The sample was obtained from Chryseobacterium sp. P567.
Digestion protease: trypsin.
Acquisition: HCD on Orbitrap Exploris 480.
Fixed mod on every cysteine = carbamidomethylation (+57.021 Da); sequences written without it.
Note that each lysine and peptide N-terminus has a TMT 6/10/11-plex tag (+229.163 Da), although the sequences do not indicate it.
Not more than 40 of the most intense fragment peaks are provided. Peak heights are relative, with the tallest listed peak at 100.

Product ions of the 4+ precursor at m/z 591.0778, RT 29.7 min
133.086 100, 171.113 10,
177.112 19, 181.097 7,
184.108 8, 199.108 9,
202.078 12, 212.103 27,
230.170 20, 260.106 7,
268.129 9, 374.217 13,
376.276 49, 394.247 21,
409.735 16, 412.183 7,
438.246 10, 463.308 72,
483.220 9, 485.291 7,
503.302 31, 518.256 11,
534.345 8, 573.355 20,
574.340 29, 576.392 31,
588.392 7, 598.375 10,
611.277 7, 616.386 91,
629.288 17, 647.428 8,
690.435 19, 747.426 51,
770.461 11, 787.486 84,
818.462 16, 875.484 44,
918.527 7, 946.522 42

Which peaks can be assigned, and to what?
y1 = 376.276 | y2 = 463.308 | y3 = 576.392 | y4 = 690.435 | y5 = 787.486 | y5++ = 394.247 | b3 = 503.302 | b4 = 616.386 | b5 = 747.426 | b6 = 818.462 | b7 = 875.484 | b8 = 946.522 | y5-NH3 = 770.461 | b3-H2O = 485.291 | b4-H2O = 598.375 | a4 = 588.392 | a8 = 918.527 | PT-CO internal = 171.113 | PT-H2O internal = 181.097 | PN-CO internal = 184.108 | PT internal = 199.108 | PN internal = 212.103 | MAG internal = 260.106 | cleaved tag = 230.170

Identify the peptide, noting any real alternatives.
TATIMAGAPTSGSAQPNLSK [99%]

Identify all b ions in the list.
b3, b4, b5, b6, b7 and b8.

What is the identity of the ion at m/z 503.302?
The ion at m/z 503.302 is b3, corresponding to the first 3 residues (TAT), charge 1+.

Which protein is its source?
Uncharacterized protein (EG352_08000, A0AAD0YW11, Chryseobacterium indologenes), residues 375 to 394.